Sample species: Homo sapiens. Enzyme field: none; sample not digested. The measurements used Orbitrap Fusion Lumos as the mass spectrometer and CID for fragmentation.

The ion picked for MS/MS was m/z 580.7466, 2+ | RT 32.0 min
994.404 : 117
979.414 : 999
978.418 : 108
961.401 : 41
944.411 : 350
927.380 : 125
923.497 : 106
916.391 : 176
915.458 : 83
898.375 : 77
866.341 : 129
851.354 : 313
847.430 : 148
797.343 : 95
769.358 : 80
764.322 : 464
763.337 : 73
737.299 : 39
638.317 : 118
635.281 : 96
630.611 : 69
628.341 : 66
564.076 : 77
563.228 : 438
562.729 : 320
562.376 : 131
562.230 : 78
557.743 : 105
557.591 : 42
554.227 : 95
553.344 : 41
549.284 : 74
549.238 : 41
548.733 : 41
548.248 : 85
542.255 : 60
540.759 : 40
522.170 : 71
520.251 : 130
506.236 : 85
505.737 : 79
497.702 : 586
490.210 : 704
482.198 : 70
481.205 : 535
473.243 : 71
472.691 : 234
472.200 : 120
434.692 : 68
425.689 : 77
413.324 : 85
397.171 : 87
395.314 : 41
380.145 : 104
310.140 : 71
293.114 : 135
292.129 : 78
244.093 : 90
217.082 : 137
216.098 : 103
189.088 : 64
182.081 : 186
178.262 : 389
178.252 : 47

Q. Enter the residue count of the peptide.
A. Number of residues: 9.

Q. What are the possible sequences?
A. SEFRDESQY
Assignment confidence: confident

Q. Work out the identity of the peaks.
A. 182.081 -> y(1), 189.088 -> a(2), 216.098 -> internal SQ, 217.082 -> b(2), 292.129 -> y(2)-H2O, 293.114 -> y(2)-NH3, 310.140 -> y(2), 380.145 -> y(3)-NH3, 397.171 -> y(3), 481.205 -> b(8)-H2O 2+, 490.210 -> b(8) 2+, 520.251 -> b(4), 548.248 -> internal EFRD, 635.281 -> b(5), 764.322 -> b(6), 797.343 -> y(6), 851.354 -> b(7), 927.380 -> y(7)-NH3, 944.411 -> y(7), 961.401 -> b(8)-H2O, 979.414 -> b(8)

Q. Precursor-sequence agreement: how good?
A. We calculate m/z 580.7464, so the error is +0.4 ppm.

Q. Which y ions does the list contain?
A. y1, y2, y3, y6 and y7.

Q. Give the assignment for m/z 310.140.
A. You are looking at y(2) at m/z 310.140, which corresponds to the last 2 residues (QY), charge 1+.